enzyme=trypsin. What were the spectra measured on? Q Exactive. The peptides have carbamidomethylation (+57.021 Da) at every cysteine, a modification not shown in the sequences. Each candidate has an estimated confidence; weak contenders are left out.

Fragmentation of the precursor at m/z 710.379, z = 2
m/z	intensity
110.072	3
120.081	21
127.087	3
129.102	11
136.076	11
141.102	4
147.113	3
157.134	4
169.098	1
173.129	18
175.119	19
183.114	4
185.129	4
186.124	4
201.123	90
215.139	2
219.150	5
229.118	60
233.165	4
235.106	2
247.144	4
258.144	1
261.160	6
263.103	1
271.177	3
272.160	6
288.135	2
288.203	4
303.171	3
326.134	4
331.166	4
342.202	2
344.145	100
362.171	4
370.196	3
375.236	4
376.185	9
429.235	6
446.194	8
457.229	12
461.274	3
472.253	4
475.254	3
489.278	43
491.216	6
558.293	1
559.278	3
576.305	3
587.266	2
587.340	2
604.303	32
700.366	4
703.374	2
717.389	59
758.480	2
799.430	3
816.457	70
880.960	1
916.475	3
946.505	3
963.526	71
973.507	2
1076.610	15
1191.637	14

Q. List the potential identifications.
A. DLDLFVLDNSIR
Match confidence: 99%

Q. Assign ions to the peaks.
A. 120.081 imm. F | 175.119 y1 | 201.123 a2 | 219.150 int FV-CO | 229.118 b2 | 233.165 int LF-CO | 247.144 int FV | 261.160 int LF | 271.177 y2-NH3 | 288.203 y2 | 326.134 b3-H2O | 342.202 int LDL | 344.145 b3 | 375.236 y3 | 376.185 int DLF | 429.235 a4 | 457.229 b4 | 472.253 y4-NH3 | 475.254 int DLFV | 489.278 y4 | 576.305 a5 | 604.303 b5 | 700.366 y6-NH3 | 717.389 y6 | 799.430 y7-NH3 | 816.457 b7 | 946.505 y8-NH3 | 963.526 y8 | 1076.610 y9 | 1191.637 y10

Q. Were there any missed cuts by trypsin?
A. No.

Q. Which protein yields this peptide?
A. EF-hand domain-containing protein (DPMN_034142, A0A9D4M6Z6), residues 29 to 40; it is shared, with other genes numbering 2.

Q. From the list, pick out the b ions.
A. b2, b3, b4, b5 and b7.